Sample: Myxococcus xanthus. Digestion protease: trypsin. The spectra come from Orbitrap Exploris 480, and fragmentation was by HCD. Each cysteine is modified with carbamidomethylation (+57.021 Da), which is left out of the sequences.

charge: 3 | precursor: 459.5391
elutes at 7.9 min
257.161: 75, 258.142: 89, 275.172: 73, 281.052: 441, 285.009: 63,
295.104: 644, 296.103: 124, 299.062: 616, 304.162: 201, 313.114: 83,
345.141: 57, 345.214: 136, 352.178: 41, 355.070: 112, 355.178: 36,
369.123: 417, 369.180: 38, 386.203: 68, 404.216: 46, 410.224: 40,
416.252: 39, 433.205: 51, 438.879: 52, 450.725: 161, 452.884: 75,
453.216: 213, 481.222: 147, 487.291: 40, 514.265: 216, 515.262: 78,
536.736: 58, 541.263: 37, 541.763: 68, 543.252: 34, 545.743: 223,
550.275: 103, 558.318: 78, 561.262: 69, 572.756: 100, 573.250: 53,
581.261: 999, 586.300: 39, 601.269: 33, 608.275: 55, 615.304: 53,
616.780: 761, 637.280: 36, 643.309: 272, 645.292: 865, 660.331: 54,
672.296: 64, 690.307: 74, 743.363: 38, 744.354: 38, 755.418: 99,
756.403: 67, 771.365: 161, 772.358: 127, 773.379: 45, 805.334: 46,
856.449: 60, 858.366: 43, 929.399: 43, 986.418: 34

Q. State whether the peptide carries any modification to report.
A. No, nothing to report.

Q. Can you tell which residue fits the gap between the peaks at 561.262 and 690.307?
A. The gap equals 129.045 and corresponds to glutamate (E), which has a residue mass of 129.043.

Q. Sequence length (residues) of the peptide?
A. Its length is 12 residues.

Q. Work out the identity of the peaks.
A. 304.162 y2; 433.205 y3; 561.262 y4; 690.307 y5; 805.334 y6; 481.222 y7^2; 545.743 y8^2; 581.261 y9^2; 616.780 y10^2; 645.292 y11^2; 543.252 y4-H2O; 672.296 y5-H2O; 536.736 y8-H2O^2

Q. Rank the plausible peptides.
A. SGAAERDEQEER (confidence 99%)

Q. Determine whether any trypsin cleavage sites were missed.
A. Missed cleavage count: 1; located after R6.

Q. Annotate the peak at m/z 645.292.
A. The ion y11^2 gives the peak at m/z 645.292; it corresponds to the last 11 residues (GAAERDEQEER), charge 2+.

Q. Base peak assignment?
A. The peak at m/z 581.261 belongs to y9^2, i.e. the last 9 residues (AERDEQEER), charge 2+.